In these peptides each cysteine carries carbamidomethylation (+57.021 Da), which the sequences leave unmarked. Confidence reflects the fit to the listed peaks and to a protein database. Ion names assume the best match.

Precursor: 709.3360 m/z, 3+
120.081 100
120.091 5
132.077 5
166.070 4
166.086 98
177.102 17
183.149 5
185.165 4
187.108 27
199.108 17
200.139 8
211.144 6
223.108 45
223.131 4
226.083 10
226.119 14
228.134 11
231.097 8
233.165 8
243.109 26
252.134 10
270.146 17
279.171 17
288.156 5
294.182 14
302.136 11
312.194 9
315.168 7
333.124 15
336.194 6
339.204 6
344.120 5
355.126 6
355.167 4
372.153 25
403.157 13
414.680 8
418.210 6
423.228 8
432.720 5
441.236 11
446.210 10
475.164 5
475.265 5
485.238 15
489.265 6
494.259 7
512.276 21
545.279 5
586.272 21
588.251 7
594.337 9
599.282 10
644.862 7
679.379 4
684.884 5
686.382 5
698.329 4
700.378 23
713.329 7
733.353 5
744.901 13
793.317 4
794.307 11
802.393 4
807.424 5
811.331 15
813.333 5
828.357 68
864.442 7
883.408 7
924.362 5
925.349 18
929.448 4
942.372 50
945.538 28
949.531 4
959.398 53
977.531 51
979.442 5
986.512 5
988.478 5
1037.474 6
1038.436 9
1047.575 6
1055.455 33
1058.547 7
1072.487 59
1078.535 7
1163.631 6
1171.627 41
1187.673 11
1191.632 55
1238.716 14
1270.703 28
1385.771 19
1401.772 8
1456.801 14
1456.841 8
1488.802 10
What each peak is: 166.086 (y1), 223.108 (y2), 336.194 (y3), 243.109 (b2), 372.153 (b3), 485.238 (b4), 599.282 (b5), 713.329 (b6), 828.357 (b7), 959.398 (b8), 1072.487 (b9), 226.083 (b2-NH3), 355.126 (b3-NH3), 811.331 (b7-NH3), 942.372 (b8-NH3), 1055.455 (b9-NH3), 187.108 (int. VS), 200.139 (int. LN-CO), 228.134 (int. LN), 270.146 (int. VST-H2O), 288.156 (int. VST), 315.168 (int. SNL), 333.124 (int. MSN), 344.120 (int. NND), 446.210 (int. MSNL), 475.164 (int. NNDM), 120.081 (immonium F)
Top candidate: NQELNNDMIVSTVMSNLGF
Probability correct: 99%
Precursor mass error: +2.0 ppm; Protein match: Phosphoglucosamine mutase (glmM, P65704); Location: 274-292; Observed mass: 2124.986 Da; Order not shown by the fragments: N1-Q2, V10-N16

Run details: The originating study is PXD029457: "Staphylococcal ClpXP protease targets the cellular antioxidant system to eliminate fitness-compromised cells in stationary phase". The material is from Staphylococcus aureus. Protease used: trypsin. Spectrometer: Orbitrap Fusion Lumos.